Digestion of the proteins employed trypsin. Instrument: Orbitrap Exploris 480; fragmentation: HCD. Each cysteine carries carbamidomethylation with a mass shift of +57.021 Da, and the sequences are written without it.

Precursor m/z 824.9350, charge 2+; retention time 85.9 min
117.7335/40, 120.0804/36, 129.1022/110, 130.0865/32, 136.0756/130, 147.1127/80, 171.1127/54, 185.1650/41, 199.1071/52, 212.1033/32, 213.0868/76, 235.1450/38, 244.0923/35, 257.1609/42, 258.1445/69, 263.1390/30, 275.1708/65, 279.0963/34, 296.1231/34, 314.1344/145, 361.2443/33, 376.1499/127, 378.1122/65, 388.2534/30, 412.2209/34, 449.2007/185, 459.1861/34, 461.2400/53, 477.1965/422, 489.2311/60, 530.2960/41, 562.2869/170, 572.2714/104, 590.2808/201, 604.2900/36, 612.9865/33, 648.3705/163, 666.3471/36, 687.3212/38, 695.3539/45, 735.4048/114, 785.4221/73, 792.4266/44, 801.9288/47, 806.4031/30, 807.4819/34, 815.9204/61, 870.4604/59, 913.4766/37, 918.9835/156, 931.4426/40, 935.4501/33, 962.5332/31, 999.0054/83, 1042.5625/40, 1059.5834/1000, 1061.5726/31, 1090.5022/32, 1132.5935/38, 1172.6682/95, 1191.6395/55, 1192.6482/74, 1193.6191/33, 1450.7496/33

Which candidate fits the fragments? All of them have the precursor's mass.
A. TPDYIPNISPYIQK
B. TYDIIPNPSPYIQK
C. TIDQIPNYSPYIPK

It is A, TPDYIPNISPYIQK. b and y ions matched in the spectrum: 14 for A, 5 for B and 2 for C.

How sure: 0.99
Interpreted peaks: y1-H2O at 129.10, y1-NH3 at 130.09, immonium Y at 136.08, y1 at 147.11, a2 at 171.11, b2 at 199.11, PN internal at 212.10, PD internal at 213.09, y2-H2O at 257.16, y2-NH3 at 258.14, y2 at 275.17, DY internal at 279.10, b3-H2O at 296.12, b3 at 314.13, PDY internal at 376.15, y3 at 388.25, PNIS internal at 412.22, a4 at 449.20, b4-H2O at 459.19, ISPY internal at 461.24, b4 at 477.20, PDYI internal at 489.23, y9^2 at 530.30, a5 at 562.29, b5-H2O at 572.27, b5 at 590.28, y5 at 648.37, y6 at 735.40, parent-H2O^2 at 815.92, y8 at 962.53, y9-NH3 at 1042.56, y9 at 1059.58, y10 at 1172.67, y12 at 1450.75